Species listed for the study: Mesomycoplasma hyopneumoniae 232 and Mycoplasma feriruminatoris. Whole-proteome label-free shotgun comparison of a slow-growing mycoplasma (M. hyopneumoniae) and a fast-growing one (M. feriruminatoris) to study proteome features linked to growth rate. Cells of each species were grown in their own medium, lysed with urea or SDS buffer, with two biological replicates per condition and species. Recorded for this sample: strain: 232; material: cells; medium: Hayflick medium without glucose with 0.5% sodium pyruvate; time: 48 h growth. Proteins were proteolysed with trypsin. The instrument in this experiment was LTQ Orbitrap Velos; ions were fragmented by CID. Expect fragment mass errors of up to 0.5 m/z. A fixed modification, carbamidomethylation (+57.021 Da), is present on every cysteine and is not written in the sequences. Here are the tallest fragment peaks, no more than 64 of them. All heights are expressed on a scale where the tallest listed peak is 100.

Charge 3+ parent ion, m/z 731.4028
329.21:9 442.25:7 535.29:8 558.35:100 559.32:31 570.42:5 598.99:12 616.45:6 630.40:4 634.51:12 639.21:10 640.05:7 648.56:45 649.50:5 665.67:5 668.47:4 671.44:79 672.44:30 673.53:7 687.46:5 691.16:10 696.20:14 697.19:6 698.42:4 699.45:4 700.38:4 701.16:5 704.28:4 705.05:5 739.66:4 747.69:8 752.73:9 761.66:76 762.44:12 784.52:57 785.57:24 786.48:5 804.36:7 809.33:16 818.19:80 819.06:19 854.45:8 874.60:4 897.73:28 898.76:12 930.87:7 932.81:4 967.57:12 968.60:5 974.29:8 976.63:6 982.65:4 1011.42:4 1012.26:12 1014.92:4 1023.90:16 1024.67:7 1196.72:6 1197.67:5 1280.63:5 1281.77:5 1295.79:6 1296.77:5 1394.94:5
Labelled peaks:
* 558.35 = y5
* 671.44 = y6 +L
* 784.52 = y7 +L
* 897.73 = y8 +L
* 932.81 = y17^2+
* 329.21 = b3 +NDV
* 442.25 = b4 +I
* 976.63 = b9
* 1196.72 = b11 +YG
* 598.99 = b11^2+
* 1295.79 = b12 +V
* 648.56 = b12^2+
* 705.05 = b13^2+ +L
* 761.66 = b14^2+ +L
* 818.19 = b15^2+ +L
* 974.29 = b18^2+ +PQS
* 1023.90 = b19^2+ +V
* 696.20 = b13-H2O^2+ or b13-NH3^2+
* 752.73 = b14-H2O^2+ or b14-NH3^2+
* 559.32 = y5 M+1
* 672.44 = y6 M+1
* 785.57 = y7 M+1
* 898.76 = y8 M+1
* 1197.67 = b11 M+1
* 1296.77 = b12 M+1
Rank 1: NDVIKSDGFYGVLLLPQSVK (99%)
Calculated monoisotopic mass: 2191.1889 Da; Cleavages seen: 10 of 19; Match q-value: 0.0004; Protein match: Protein p97 cilium adhesin (P97, Q601L9); Location: 683-702; Taxon: Mesomycoplasma hyopneumoniae; Order not shown by the fragments: N1-V3, K5-F9, Y10-G11, P16-S18